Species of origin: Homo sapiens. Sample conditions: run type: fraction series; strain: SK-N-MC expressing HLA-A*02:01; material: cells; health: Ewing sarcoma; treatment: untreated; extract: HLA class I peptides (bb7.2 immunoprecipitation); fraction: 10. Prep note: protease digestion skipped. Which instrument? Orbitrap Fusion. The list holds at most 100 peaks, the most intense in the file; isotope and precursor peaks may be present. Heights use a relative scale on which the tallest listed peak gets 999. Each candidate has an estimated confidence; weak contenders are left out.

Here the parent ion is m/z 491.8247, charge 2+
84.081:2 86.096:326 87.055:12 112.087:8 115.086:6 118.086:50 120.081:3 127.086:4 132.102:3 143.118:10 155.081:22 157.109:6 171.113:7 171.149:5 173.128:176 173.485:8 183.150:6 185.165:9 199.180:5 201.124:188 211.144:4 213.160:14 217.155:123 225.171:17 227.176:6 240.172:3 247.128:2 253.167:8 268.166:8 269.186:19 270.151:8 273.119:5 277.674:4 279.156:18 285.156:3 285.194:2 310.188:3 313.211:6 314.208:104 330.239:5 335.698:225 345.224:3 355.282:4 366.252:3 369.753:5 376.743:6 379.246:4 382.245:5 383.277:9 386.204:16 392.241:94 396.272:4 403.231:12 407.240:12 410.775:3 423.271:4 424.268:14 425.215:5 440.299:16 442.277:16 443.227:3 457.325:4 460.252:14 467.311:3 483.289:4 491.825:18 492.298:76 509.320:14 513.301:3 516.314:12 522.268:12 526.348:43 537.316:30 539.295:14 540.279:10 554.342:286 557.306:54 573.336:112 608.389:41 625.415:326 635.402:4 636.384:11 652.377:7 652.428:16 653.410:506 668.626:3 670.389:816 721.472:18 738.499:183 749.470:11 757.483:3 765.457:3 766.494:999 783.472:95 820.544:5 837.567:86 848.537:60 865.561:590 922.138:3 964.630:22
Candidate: RLLGNVLVV, probability 99%
Elemental formula: C45H83N13O11
Calculated mass: 981.6335 Da
Precursor mass error: +1.4 ppm
Explained intensity: 61%
Bond coverage: 6 of 8
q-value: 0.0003
Taxon: Bos taurus
Residues whose order the peaks leave open: R1-L3
Matched peaks:
86.096,imm. L/I
87.055,imm. N
112.087,imm. R-NH3
118.086,y1
143.118,int LG-CO
171.113,int LG
185.165,int VL-CO
199.180,int LL-CO
213.160,int VL
217.155,y2
227.176,int LL
253.167,b2-NH3
277.674,b5²⁺
285.156,int LGN
330.239,y3
355.282,a3
366.252,b3-NH3
383.277,b3
423.271,b4-NH3
440.299,b4
491.825,prec²⁺
526.348,a5
537.316,b5-NH3
554.342,b5
625.415,a6
635.402,b6-H2O
636.384,b6-NH3
653.410,b6
738.499,a7
749.470,b7-NH3
766.494,b7
837.567,a8
848.537,b8-NH3
865.561,b8